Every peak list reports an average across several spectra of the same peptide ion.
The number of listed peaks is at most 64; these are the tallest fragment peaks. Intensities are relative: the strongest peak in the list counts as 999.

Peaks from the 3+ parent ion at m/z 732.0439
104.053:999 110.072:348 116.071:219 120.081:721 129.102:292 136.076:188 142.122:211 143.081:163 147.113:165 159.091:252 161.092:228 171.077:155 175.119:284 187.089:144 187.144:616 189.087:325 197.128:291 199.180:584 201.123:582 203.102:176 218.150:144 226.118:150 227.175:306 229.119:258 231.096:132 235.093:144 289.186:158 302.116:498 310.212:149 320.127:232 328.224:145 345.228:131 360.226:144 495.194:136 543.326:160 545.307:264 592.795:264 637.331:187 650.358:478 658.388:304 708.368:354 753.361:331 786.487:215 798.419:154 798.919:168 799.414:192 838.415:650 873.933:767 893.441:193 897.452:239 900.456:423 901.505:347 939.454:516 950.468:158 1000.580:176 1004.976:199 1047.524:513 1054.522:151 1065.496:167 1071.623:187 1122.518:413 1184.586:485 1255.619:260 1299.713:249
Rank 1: IITIGSVVGTMGN(deam)GGQANYAAAK
Certainty: 99%
PTMs: deamidation on N13; Source protein: 3-oxoacyl-[acyl-carrier-protein] reductase FabG (fabG, P0AEK2)
Ions assigned: 104.053 = immonium M, 129.102 = y1-H2O, 136.076 = immonium Y, 147.113 = y1, 199.180 = a2, 201.123 = y2-NH3, 218.150 = y2, 227.175 = b2, 289.186 = y3, 310.212 = b3-H2O, 328.224 = b3, 360.226 = y4, 637.331 = y6, 708.368 = y7, 893.441 = y9, 950.468 = y10, 1065.496 = y11, 1122.518 = y12

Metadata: Sample origin: Escherichia coli. Precursor fragmentation: HCD.